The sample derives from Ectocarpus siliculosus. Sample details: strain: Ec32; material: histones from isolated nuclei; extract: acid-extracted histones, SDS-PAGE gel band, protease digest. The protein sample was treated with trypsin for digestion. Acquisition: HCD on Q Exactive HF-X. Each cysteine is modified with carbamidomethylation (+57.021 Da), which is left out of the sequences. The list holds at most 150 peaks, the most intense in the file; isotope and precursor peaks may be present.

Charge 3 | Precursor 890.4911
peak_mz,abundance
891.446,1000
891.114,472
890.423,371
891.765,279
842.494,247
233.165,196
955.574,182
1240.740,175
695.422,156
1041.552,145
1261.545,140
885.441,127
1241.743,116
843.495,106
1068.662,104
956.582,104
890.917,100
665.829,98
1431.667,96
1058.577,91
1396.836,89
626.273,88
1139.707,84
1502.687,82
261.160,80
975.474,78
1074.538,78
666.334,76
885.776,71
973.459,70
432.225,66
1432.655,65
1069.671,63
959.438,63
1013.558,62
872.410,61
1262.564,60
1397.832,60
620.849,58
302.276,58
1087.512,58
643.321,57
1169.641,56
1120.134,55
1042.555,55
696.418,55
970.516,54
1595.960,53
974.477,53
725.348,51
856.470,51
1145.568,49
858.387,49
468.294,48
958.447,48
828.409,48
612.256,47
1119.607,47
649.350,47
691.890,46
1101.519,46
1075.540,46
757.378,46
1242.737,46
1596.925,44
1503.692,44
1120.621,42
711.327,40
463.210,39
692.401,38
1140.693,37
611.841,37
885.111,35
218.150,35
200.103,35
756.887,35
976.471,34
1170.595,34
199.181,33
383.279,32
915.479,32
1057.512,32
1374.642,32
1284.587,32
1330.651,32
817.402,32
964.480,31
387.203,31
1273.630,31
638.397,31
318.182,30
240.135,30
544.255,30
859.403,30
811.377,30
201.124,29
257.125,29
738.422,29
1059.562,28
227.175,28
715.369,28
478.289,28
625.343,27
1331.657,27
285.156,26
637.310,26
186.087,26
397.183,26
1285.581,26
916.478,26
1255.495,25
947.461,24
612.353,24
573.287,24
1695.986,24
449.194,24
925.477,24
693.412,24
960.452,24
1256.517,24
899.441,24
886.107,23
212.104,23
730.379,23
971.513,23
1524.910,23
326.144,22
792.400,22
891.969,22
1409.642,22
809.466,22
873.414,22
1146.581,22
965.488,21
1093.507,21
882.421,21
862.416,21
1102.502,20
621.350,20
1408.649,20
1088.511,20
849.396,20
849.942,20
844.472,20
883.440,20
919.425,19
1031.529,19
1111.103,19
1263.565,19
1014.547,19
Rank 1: FIGNPNNAFVAQGVTALLFGGLHLAK (very high, 99%)
Mass error: +0.9 ppm | Share of listed intensity explained: 33% | Cleavages seen: 20 of 25 | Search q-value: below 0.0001 | Protein match: Uncharacterized protein (Esi_0010_0114, D8LC15) | Taxon: Ectocarpus siliculosus | Precursor neutral mass: 2668.451 Da | Residues the ladder does not order: F1-I2, P5-N6, G21-L22, H23-L24, A25-K26
Fragment assignments:
201.124,y2-NH3
218.150,y2
233.165,a2
257.125,int AQG
261.160,b2
285.156,int IGN
318.182,b3
326.144,int NPN
397.183,int PNNA
432.225,b4
468.294,y4
478.289,y9^2
544.255,int PNNAF
612.353,y12-NH3^2
638.397,y6
643.321,b6
695.422,y7
757.378,b7
811.377,b8-NH3
828.409,b8
842.494,y8
843.495,y8+i
955.574,y9
956.582,y9+i
958.447,b9-NH3
975.474,b9
976.471,b9+i
1057.512,b10-NH3
1068.662,y10
1069.671,y10+i
1074.538,b10
1075.540,b10+i
1111.103,y22-NH3^2
1119.607,y22^2
1139.707,y11
1145.568,b11
1146.581,b11+i
1240.740,y12
1241.743,y12+i
1242.737,y12+2i
1273.630,b12
1330.651,b13
1331.657,b13+i
1396.836,y14
1397.832,y14+i
1524.910,y15
1595.960,y16